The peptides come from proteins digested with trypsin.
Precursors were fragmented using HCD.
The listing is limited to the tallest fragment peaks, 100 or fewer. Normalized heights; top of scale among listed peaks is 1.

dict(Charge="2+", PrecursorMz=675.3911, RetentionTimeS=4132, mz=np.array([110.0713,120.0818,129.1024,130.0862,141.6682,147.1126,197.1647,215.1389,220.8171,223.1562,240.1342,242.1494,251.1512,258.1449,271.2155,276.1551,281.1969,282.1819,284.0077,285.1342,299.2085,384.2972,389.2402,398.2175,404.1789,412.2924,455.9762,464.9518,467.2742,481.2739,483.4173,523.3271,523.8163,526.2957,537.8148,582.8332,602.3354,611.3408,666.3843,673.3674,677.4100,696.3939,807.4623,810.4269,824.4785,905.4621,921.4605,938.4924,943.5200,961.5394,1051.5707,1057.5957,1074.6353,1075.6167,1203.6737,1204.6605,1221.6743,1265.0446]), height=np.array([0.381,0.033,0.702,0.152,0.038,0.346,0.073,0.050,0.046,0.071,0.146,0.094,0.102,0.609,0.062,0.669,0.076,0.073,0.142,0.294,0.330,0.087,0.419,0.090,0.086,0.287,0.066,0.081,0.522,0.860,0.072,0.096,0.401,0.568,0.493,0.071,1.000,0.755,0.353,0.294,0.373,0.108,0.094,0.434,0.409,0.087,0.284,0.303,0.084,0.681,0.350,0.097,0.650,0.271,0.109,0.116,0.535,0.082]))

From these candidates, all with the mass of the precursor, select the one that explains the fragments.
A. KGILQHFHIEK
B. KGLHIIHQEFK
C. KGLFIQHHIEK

KGILQHFHIEK, choice A. Totals of matched b and y ions: 20 for A, 9 for B and 16 for C.

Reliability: near certain, 99%
Fragment ions: y1 +K 147.1126 | y2 +E 276.1551 | y3 +I 389.2402 | y4 +H 526.2957 | y5 +F 673.3674 | y6 +H 810.4269 | y7 +Q 938.4924 | y8 +L 1051.5707 | y9(2+) +I 582.8332 | y10 +G 1221.6743 | y10(2+) 611.3408 | b3 +KGI 299.2085 | b4 +L 412.2924 | b6 +QH 677.4100 | b7 +F 824.4785 | b8 +H 961.5394 | b8(2+) 481.2739 | b9(2+) +I 537.8148 | b10 +E 1203.6737 | b10(2+) 602.3354 | y1-H2O 129.1024 | y1-NH3 130.0862 | y2-H2O 258.1449 | y7-NH3 921.4605 | b3-H2O 281.1969 | b3-NH3 282.1819 | b5-NH3 523.3271 | b8-H2O 943.5200 | b9-NH3 1057.5957 | a3 271.2155 | a4 384.2972 | parent-H2O(2+) 666.3843 | internal HI-CO 223.1562 | internal LQ 242.1494 | internal HI 251.1512 | internal HF 285.1342 | internal FHI 398.2175 | Imm-H 110.0713 | Imm-F 120.0818